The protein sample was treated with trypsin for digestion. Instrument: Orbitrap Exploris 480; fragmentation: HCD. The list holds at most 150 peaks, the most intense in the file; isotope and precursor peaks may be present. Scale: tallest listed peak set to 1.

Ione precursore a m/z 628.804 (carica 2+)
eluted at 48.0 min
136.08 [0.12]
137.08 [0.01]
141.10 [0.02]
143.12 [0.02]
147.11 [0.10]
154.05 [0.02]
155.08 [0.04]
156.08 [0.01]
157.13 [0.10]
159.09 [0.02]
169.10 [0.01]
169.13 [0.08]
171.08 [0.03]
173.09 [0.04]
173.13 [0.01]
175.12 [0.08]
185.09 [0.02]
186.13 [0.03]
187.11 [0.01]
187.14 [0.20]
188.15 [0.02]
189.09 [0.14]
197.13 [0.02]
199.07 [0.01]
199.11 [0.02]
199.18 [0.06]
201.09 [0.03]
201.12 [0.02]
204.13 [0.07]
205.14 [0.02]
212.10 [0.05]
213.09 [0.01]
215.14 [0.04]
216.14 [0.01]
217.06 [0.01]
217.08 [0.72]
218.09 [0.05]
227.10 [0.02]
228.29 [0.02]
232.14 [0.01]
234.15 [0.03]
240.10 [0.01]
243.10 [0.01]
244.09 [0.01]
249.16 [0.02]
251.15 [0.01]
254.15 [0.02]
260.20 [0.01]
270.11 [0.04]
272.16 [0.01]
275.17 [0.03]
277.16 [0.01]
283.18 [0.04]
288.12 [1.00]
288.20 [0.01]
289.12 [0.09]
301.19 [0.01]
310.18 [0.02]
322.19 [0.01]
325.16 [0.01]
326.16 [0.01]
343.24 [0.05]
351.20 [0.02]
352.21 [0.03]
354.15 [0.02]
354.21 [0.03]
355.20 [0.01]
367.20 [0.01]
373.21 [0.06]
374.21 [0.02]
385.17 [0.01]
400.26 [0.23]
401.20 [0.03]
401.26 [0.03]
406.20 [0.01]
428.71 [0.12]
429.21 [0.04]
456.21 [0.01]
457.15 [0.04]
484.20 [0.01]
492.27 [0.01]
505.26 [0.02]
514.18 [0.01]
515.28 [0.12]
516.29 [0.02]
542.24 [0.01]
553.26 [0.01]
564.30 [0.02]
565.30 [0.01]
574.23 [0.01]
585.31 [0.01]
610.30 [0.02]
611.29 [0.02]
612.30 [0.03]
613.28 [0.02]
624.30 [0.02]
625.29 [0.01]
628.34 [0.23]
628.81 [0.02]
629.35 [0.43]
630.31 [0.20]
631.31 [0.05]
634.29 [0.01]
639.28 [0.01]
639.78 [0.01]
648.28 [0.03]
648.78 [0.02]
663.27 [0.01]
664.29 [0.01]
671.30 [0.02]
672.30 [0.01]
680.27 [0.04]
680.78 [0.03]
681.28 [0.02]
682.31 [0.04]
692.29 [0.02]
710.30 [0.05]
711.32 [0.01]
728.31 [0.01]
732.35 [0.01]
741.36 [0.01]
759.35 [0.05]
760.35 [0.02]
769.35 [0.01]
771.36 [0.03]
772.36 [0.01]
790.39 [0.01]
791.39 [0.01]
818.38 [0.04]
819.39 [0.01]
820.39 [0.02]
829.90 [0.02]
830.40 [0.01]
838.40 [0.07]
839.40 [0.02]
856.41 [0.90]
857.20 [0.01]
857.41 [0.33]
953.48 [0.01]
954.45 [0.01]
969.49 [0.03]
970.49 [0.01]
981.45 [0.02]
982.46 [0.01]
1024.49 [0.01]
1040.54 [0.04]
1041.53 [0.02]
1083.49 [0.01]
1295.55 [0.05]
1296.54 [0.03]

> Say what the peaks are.
y1 +K 147.11; y3 +PV 343.24; y4 +G 400.26; y5 +D 515.28; y7 +EN[+0.9840] 759.35; y8 +P 856.41; y8^2+ 428.71; y9 +I 969.49; y10 +A 1040.54; b2 +SE 217.08; b3 +A 288.12; b4 +I 401.20; y6-18 612.30; y6-17 613.28; y8-18 838.40; b2-18 199.07; b3-18 270.11; a2 189.09; a4 373.21; internal-GP 155.08; internal-PV-28 169.13; internal-EA-28 173.09; internal-PV 197.13; internal-PE-28 199.11; internal-EA 201.09; internal-PE 227.10; internal-GPV 254.15; internal-PEN[+0.9840]D 457.15; internal-PEN[+0.9840]DG 514.18; b2 iso1 218.09; b3 iso1 289.12; a4 iso1 374.21; y4 iso1 401.26; y8^2+ iso1 429.21; y5 iso1 516.29; y7 iso1 760.35; y8-18 iso1 839.40; y8 iso1 857.41; y10 iso1 1041.53

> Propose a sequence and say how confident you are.
SEAIPEN[+0.9840]DGPVK
P(correct): 98%

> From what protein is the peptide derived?
Protein disulfide-isomerase (erp57, Q587N3), residues 355 to 366.

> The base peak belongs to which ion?
m/z 288.12: b3, the first 3 residues (SEA), charge 1+.